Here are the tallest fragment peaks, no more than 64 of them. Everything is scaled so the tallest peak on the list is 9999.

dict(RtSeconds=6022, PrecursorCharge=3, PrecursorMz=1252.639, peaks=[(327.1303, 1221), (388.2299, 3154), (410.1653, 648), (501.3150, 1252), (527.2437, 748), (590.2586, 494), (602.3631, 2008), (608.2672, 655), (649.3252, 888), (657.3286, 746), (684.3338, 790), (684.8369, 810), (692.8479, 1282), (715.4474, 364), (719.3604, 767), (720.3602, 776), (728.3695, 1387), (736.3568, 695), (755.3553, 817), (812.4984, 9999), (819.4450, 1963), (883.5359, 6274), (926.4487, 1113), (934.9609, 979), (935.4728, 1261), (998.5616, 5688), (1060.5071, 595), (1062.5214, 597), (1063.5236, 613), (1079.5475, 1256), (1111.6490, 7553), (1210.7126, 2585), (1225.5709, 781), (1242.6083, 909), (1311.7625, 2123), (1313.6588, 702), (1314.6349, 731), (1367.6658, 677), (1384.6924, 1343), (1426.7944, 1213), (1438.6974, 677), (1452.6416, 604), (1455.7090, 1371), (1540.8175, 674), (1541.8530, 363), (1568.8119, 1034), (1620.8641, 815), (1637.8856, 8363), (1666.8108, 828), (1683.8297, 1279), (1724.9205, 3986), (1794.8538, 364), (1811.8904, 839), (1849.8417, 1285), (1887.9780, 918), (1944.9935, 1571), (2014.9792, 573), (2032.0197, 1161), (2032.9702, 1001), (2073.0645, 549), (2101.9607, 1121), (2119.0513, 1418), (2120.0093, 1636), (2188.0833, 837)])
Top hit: QTGSSFKPFVYAAALDQGYSPNDTVLDAPLTINVR 99%
Modified residues: none; Molecular formula: C169H259N43O54; Calculated mass: 3754.8843 Da; Explained intensity: 87%; Cleavages seen: 25 of 34; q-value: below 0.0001; Source protein: peptidoglycan glycosyltransferase (Pden_2033, A1B3N1); Measured neutral mass: 3754.895 Da
Peak annotations: 327.1303 is internal PND, 388.2299 is y3, 501.3150 is y4, 527.2437 is internal PNDTV, 590.2586 is b6-H2O, 602.3631 is y5, 608.2672 is b6, 657.3286 is b12(2+), 684.3338 is b13-NH3(2+), 684.8369 is b13-NH3(2+) isotope, 692.8479 is b13(2+), 715.4474 is y6, 719.3604 is b14-H2O(2+), 728.3695 is b14(2+), 736.3568 is b7, 812.4984 is y7, 819.4450 is y15(2+), 883.5359 is y8, 926.4487 is b18-NH3(2+), 934.9609 is b18(2+), 998.5616 is y9, 1062.5214 is b10-NH3, 1063.5236 is b10-NH3 isotope, 1079.5475 is b10, 1111.6490 is y10, 1210.7126 is y11, 1225.5709 is b11-NH3, 1242.6083 is b11, 1311.7625 is y12, 1313.6588 is b12, 1367.6658 is b13-NH3, 1384.6924 is b13, 1426.7944 is y13, 1438.6974 is b14-NH3, 1455.7090 is b14, 1540.8175 is y14, 1568.8119 is b15, 1620.8641 is y15-NH3, 1637.8856 is y15, 1666.8108 is b16-NH3, 1683.8297 is b16, 1724.9205 is y16, 1794.8538 is b17-NH3, 1811.8904 is b17, 1887.9780 is y17, 1944.9935 is y18, 2014.9792 is b19-NH3, 2073.0645 is y19, 2101.9607 is b20-NH3, 2188.0833 is y20

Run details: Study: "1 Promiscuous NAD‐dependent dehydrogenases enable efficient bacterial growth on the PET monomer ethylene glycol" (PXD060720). The sample comes from Paracoccus denitrificans SD1. The digesting enzyme was trypsin. Acquisition: HCD on Orbitrap Exploris 480.